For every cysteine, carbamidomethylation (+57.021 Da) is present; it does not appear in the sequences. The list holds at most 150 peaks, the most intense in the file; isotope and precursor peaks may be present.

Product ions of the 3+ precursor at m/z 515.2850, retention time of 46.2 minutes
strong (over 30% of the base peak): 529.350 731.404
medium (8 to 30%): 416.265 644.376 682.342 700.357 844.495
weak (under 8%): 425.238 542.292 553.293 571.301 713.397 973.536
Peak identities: 416.27 (y3 +QLR), 529.35 (y4 +L), 644.38 (y5 +D), 731.40 (y6 +S), 844.50 (y7 +I), 973.54 (y8 +E), 700.36 (b6), 713.40 (y6-H2O), 542.29 (y9-H2O 2+), 425.24 (b4-H2O), 682.34 (b6-H2O)
Sequence: ESLLQEISDLQLR - 0.99
PTMs: none; Elemental formula: C66H114N18O24; Monoisotopic mass: 1542.8253 Da; Matched intensity: 96%; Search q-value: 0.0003; Neutral mass: 1542.833 Da; Residues the ladder does not order: E1-Q5, Q11-R13

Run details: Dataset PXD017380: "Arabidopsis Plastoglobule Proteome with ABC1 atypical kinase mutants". The sample was prepared from Arabidopsis thaliana. Digest: trypsin. The mass spectrometer used for acquisition was Q Exactive.